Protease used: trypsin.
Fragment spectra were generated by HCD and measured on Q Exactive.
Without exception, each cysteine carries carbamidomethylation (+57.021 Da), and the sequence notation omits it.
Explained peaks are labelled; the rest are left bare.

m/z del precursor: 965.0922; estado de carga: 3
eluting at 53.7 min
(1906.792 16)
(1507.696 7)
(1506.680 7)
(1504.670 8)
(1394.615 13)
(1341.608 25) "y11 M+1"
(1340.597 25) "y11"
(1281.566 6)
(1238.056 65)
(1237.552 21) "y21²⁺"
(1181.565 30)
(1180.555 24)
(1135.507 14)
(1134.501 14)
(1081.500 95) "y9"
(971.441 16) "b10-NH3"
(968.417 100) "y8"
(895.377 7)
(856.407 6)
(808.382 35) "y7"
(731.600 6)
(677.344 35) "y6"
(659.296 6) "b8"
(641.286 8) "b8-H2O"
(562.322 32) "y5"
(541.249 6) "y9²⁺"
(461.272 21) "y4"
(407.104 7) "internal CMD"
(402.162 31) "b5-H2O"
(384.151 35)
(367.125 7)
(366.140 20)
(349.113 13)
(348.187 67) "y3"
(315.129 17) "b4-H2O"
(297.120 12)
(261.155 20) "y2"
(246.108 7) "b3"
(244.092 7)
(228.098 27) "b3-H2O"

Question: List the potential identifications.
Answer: GTSSSPAASK(gg)GTEDYCVICMDTISNK (very high, 99%)

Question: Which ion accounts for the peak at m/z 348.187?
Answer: The ion y3 accounts for m/z 348.187: the last 3 residues (SNK), charge 1+.

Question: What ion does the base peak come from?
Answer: The ion observed at m/z 968.417 is y8. It represents the last 8 residues (CMDTISNK), charge 1+.